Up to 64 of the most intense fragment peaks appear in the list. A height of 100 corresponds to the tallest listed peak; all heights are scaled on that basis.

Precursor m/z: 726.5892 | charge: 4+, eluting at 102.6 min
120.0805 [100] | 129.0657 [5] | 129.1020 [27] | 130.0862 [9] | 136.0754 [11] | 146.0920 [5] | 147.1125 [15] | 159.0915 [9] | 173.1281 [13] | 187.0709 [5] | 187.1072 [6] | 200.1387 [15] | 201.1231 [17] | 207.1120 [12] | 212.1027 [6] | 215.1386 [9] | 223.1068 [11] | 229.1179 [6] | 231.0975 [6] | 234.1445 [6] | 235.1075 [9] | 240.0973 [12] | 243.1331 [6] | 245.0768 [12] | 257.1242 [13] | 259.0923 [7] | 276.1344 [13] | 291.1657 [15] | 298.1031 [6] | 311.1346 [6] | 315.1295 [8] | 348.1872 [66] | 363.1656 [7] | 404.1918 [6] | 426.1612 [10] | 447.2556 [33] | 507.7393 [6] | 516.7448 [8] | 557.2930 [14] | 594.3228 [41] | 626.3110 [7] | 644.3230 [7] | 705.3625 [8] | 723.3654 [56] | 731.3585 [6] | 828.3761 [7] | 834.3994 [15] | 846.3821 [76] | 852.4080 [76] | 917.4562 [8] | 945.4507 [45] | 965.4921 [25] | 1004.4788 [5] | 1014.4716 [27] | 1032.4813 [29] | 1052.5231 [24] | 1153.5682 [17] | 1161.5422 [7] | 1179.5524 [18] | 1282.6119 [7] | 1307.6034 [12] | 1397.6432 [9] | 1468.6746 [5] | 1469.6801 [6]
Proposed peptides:
- KAELDSSDVSFQQADETSLEEFVGGSK, 99%
Calculated mass: 2902.3356 Da
Mass error: -2.7 ppm
Share of listed intensity explained: 91%
Bonds covered: 23 of 26
Neutral mass: 2902.328 Da
Residues whose order the peaks leave open: K1-A2, E3-D5
Fragment matches:
120.0805 [100] imm F | 129.0657 [5] ? | 129.1020 [27] y(1)-H2O | 130.0862 [9] y(1)-NH3 | 136.0754 [11] ? | 146.0920 [5] ? | 147.1125 [15] y(1) | 159.0915 [9] ? | 173.1281 [13] int. SL-CO | 187.0709 [5] int. AD | 187.1072 [6] int. VS | 200.1387 [15] b(2) | 201.1231 [17] int. SL | 207.1120 [12] int. SF-CO | 212.1027 [6] ? | 215.1386 [9] int. EL-CO | 223.1068 [11] ? | 229.1179 [6] int. LD | 231.0975 [6] int. ET | 234.1445 [6] y(2) | 235.1075 [9] int. SF | 240.0973 [12] ? | 243.1331 [6] int. EL | 245.0768 [12] int. DE | 257.1242 [13] int. QQ | 259.0923 [7] int. EE | 276.1344 [13] int. FQ | 291.1657 [15] y(3) | 298.1031 [6] ? | 311.1346 [6] ? | 315.1295 [8] int. QAD | 348.1872 [66] y(4) | 363.1656 [7] int. SFQ | 404.1918 [6] int. FQQ | 426.1612 [10] ? | 447.2556 [33] y(5) | 507.7393 [6] b(10)-H2O^2 | 516.7448 [8] b(10)^2 | 557.2930 [14] b(5) | 594.3228 [41] y(6) | 626.3110 [7] b(6)-H2O | 644.3230 [7] b(6) | 705.3625 [8] ? | 723.3654 [56] y(7) | 731.3585 [6] b(7) | 828.3761 [7] b(8)-H2O | 834.3994 [15] y(8)-H2O | 846.3821 [76] b(8) | 852.4080 [76] y(8) | 917.4562 [8] a(9) | 945.4507 [45] b(9) | 965.4921 [25] y(9) | 1004.4788 [5] ? | 1014.4716 [27] b(10)-H2O | 1032.4813 [29] b(10) | 1052.5231 [24] y(10) | 1153.5682 [17] y(11) | 1161.5422 [7] b(11)-H2O | 1179.5524 [18] b(11) | 1282.6119 [7] y(12) | 1307.6034 [12] b(12) | 1397.6432 [9] y(13) | 1468.6746 [5] y(14) | 1469.6801 [6] y(14)+i

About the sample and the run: The sample derives from Marchantia polymorpha. The digestion used trypsin. These are HCD spectra acquired on Orbitrap Exploris 480.